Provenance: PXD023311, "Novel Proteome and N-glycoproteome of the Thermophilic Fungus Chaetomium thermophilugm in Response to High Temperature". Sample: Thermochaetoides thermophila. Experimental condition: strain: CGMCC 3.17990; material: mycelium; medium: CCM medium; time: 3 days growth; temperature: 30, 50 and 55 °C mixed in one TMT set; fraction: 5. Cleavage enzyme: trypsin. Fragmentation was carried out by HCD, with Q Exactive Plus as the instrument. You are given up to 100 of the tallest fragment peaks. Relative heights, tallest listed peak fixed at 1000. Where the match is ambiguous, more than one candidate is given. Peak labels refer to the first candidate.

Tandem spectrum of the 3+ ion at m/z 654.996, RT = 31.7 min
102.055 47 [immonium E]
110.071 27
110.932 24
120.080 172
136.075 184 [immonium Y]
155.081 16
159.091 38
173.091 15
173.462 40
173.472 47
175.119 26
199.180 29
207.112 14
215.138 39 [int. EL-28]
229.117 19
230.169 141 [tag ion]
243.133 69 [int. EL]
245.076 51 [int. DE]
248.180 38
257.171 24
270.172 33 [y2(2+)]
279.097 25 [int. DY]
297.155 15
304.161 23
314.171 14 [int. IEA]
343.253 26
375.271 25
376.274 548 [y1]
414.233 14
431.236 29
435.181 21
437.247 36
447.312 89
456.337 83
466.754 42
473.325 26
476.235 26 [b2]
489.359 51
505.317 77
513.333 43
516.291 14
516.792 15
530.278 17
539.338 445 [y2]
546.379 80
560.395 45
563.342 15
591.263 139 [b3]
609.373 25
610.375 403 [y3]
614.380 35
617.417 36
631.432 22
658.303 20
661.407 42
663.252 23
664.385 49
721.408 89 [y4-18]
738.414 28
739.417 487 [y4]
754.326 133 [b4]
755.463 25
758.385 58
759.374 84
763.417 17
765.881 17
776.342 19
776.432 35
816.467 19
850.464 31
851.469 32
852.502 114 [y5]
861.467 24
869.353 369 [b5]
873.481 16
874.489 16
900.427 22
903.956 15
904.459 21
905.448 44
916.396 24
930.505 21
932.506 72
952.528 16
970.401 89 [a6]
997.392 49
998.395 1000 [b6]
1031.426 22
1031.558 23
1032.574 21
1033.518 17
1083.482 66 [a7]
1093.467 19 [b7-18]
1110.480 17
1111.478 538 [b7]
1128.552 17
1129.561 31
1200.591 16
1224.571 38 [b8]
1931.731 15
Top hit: [+229.1629]-MDDYDELIEAYK[+229.1629]
Estimated probability: 0.99
Close rivals: nothing close
Mods: a TMT 6/10/11-plex tag on the N-terminus and a TMT 6/10/11-plex tag on K12
Chemical formula: C82[13C]8H137N15[15N]2O29S
Bond coverage: 10 of 11
Source protein: asparagine--tRNA ligase (CTHT_0069950, G0SHG6)
Position in protein: 518-529
Precursor neutral mass: 1961.966 Da
Order not fixed by the main ion series: M1-D2